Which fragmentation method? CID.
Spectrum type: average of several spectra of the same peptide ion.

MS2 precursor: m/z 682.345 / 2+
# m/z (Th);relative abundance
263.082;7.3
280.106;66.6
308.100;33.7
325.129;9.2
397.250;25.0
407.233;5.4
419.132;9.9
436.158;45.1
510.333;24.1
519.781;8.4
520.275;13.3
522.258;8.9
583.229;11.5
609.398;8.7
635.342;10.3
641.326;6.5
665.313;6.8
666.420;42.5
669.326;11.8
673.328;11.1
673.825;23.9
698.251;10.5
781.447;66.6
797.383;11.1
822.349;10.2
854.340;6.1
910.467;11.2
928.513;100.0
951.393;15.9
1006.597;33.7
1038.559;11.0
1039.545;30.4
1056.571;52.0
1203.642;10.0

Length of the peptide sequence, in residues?
Residues: 11.

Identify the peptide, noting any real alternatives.
C(cam)FQFDGVLHIK - 0.99

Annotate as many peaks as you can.
397.250 y3; 510.333 y4; 609.398 y5; 666.420 y6; 781.447 y7; 928.513 y8; 1056.571 y9; 1203.642 y10; 308.100 b2; 436.158 b3; 583.229 b4; 698.251 b5; 854.340 b7; 1038.559 y9-H2O; 1039.545 y9-NH3; 519.781 y9-H2O++; 520.275 y9-NH3++; 419.132 b3-NH3; 280.106 a2; 673.328 parent-H2O++; 673.825 parent-NH3++; 407.233 int GVLH